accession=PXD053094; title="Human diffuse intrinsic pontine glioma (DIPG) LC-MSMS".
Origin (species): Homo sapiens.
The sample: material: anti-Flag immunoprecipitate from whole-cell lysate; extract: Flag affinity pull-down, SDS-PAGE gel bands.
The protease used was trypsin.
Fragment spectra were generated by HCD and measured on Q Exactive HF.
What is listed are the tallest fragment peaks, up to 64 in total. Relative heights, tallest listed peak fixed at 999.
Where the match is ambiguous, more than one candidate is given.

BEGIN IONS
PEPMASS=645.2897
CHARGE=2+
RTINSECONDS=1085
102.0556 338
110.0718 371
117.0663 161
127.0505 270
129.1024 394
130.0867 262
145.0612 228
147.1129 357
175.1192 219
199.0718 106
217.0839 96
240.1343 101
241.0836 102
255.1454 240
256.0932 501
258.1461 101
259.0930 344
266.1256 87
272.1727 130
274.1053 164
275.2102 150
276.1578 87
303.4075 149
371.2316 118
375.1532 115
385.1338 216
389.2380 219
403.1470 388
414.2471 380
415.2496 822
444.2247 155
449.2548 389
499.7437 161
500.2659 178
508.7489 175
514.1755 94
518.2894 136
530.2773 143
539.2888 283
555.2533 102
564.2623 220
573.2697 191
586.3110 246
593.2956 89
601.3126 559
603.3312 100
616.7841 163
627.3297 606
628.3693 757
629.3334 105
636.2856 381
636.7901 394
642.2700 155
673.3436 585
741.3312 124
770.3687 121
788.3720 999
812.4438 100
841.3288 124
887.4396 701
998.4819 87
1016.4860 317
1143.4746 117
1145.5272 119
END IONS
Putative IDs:
1) GSEEVDSHC(pam)KK (confidence 90%)
Elemental formula: C51H84N16O21S
Calculated mass: 1288.5718 Da
Precursor error: -5.4 ppm
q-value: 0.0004
Source protein: Ribosomal biogenesis protein LAS1L (LAS1L, Q9Y4W2)
Location: 248-258
Measured neutral mass: 1288.565 Da
Fragment assignments:
imm. E	102.0556
imm. H	110.0718
a_2	117.0663
b_2-H2O	127.0505
y_1-H2O	129.1024
y_1-NH3	130.0867
b_2	145.0612
y_1	147.1129
int. SE-H2O	199.0718
int. SE	217.0839
int. EE-H2O	241.0836
b_3-H2O	256.0932
int. EE	259.0930
b_3	274.1053
y_2	275.2102
a_4	375.1532
b_4-H2O	385.1338
b_4	403.1470
y_7^2	444.2247
y_3	449.2548
y_8-H2O^2	499.7437
y_8^2	508.7489
int. DSHC(pam)	514.1755
y_9-H2O^2	564.2623
y_9^2	573.2697
y_4	586.3110
y_10^2	616.7841
prec-H2O^2	636.2856
prec-H2O^2 isotope	636.7901
y_5	673.3436
y_6-H2O	770.3687
y_6	788.3720
b_8	841.3288
y_7	887.4396
y_8-H2O	998.4819
y_8	1016.4860
b_10	1143.4746
y_9	1145.5272